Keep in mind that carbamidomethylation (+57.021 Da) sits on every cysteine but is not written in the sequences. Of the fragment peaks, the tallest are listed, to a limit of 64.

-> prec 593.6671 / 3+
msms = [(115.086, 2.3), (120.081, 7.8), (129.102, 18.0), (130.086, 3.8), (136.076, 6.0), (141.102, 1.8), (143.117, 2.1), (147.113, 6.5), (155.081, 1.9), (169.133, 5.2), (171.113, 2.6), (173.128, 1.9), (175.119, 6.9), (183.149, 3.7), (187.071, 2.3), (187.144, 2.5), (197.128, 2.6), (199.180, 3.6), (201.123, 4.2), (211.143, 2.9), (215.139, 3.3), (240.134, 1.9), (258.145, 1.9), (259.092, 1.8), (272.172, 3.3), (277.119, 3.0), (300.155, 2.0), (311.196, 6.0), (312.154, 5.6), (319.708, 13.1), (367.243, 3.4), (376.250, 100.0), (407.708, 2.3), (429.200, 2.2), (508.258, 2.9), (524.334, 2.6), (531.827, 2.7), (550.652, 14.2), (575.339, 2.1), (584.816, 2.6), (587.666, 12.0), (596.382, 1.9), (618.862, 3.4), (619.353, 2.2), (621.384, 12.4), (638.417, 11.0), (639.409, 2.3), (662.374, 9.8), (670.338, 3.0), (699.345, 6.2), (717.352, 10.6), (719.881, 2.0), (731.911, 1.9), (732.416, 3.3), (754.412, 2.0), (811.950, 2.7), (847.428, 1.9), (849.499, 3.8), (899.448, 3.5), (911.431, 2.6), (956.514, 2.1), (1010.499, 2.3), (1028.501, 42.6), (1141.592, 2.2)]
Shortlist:
1) EGLRSSSPVDLPLRPR, 0.99
Theoretical neutral mass: 1777.9799 Da
Mass error: -0.2 ppm
Share of listed intensity explained: 74%
Bonds covered: 12 of 15
Precursor neutral mass: 1777.979 Da
Residues the ladder does not order: V9-D10, P12-R14
Fragment matches: 376.250 = y6++; 1028.501 = b10; 550.652 = y15+++; 319.708 = y5++; 621.384 = y5-NH3; 587.666 = precursor-H2O+++; 638.417 = y5; 717.352 = b7; 662.374 = y12++; 175.119 = y1; 699.345 = b7-H2O; 311.196 = y5-NH3++; 312.154 = int. PVD; 169.133 = int. PV-CO; 849.499 = y7-NH3; 183.149 = int. LP-CO; 618.862 = y11++; 367.243 = int. PLR; 272.172 = y2; 211.143 = int. LP; 531.827 = y9++; 524.334 = y4-NH3; 197.128 = int. PV; 171.113 = int. GL; 407.708 = b8++; 1010.499 = b10-H2O; 187.071 = b2; 1141.592 = b11; 575.339 = y10++; 143.117 = int. GL-CO; 754.412 = b14++; 300.155 = b3; 731.911 = y13-NH3++

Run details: Precursor fragmentation: HCD. Origin: chemical peptide synthesis.